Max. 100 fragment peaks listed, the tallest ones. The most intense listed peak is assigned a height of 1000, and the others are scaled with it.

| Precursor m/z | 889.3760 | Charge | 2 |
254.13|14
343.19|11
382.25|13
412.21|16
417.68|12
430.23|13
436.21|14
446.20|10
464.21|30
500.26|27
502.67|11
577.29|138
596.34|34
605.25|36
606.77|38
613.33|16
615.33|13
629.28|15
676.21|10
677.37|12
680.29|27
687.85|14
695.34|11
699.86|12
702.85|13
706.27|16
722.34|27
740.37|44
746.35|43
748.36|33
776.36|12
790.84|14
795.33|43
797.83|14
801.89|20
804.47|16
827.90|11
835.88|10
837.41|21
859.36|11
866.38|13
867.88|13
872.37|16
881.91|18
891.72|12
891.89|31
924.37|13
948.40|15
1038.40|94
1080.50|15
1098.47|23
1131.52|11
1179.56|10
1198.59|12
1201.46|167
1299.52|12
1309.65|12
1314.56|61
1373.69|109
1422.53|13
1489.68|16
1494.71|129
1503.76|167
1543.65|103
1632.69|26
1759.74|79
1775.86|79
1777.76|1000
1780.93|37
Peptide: FSGTALYNEDGDGEFR (high)
Elemental formula: C77H108N20O29; Share of listed intensity explained: 56%; Protein match: Glycoside hydrolase family 32 protein (PDIGIT_LOCUS13780, A0A9W4URN3); Position in protein: 462-477; Species: Periconia digitata; Precursor neutral mass: 1776.737 Da; Residues whose order the peaks leave open: F1-S2, G3-A5, G11-R16
Peaks accounted for: [(446.20, "b5-H2O"), (464.21, "b5"), (577.29, "b6"), (680.29, "y6"), (722.34, "b7-H2O"), (740.37, "b7"), (795.33, "y7"), (924.37, "y8"), (1038.40, "y9"), (1098.47, "b10"), (1201.46, "y10"), (1314.56, "y11"), (1543.65, "y14"), (1777.76, "precursor")]

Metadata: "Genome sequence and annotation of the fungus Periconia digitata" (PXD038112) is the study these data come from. The specimen is from Periconia digitata. The sample: strain: Y3 (CNCM I-4278); material: mycelium. Digest: trypsin. Tandem mass spectra were obtained on timsTOF Pro.